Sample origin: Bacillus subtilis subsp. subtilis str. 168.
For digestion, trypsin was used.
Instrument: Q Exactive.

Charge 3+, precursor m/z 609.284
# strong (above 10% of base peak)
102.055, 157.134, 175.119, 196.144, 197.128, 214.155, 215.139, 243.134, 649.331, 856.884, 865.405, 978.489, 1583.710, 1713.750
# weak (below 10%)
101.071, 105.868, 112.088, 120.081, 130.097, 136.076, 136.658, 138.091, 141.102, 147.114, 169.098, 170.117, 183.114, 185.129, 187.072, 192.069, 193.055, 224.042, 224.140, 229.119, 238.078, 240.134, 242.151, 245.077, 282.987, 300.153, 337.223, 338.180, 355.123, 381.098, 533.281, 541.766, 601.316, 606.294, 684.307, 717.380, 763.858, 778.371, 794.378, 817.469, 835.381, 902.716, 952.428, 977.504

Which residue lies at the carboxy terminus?
R = arginine.

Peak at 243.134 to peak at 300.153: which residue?
Observed 57.019, residue mass 57.021, matched to glycine (G).

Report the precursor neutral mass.
It comes to 1824.830 Da, via (m/z − 1.00728) × 3.

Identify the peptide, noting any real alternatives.
IEGADEEIREMSYQR
How sure: 0.99

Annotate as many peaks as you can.
y1 at 175.119; y5 at 684.307; y8²⁺ at 541.766; y9²⁺ at 606.294; y12²⁺ at 763.858; y13 at 1583.710; y14²⁺ at 856.884; b2 at 243.134; b3 at 300.153; y7-NH3 at 952.428; a2 at 215.139; int EG at 187.072; int DE at 245.077; Imm-Q at 101.071; Imm-E at 102.055; Imm-R-NH3 at 112.088; Imm-Y at 136.076